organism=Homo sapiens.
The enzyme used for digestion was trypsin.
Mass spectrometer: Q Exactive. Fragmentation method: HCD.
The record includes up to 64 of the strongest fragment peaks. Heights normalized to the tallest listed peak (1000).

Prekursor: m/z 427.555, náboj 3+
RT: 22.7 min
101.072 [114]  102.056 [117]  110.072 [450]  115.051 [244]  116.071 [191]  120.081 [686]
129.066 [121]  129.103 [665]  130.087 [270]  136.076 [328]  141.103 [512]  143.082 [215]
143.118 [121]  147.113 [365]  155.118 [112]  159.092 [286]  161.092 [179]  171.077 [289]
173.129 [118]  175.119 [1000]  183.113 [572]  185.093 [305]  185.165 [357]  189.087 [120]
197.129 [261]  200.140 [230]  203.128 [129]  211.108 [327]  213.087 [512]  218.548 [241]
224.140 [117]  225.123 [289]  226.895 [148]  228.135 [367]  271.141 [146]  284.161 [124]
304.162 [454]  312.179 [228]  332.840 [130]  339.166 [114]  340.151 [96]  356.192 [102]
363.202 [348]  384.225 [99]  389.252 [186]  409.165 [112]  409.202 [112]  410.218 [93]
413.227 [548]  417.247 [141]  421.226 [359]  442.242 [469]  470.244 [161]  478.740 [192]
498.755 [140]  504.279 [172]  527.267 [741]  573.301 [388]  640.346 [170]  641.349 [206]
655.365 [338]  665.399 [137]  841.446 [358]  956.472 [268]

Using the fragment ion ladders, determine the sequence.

Precursor record: m/z 427.555 | charge 3+ | neutral mass 1279.643 Da.

y ladder as read from the C-terminus, with water plus a proton (19.018) as the base:
y1 175.119: +156.101 = R
y2 312.179: +137.060 = H
y3 413.227: +101.048 = T
y? 655.365: +242.138 = a gap that could be E + L/I, or K + N
y? 841.446: +186.081 = W
y? 956.472: +115.026 = D
Difference between MH+ and the last y ion: 324.18 = a gap of unknown composition

These steps get as far as [324.18 Da]DW[242.138 Da]THR, leaving the gaps open.

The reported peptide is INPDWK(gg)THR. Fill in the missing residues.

INP accounts for the 324.18 gap (calc. 324.180).
K(gg) accounts for the 242.138 gap (calc. 242.138).
Its calculated mass is 1279.642 Da, and the precursor gives 1279.643.

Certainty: 0.99
What each peak is: immonium H = 110.07 | immonium W = 159.09 | y1 = 175.12 | a2 = 200.14 | b2-NH3 = 211.11 | b2 = 228.14 | y2 = 312.18 | y3 = 413.23 | y5^2 = 421.23 | y6^2 = 478.74 | y7^2 = 527.27 | y4 = 655.37 | y5 = 841.45 | y6 = 956.47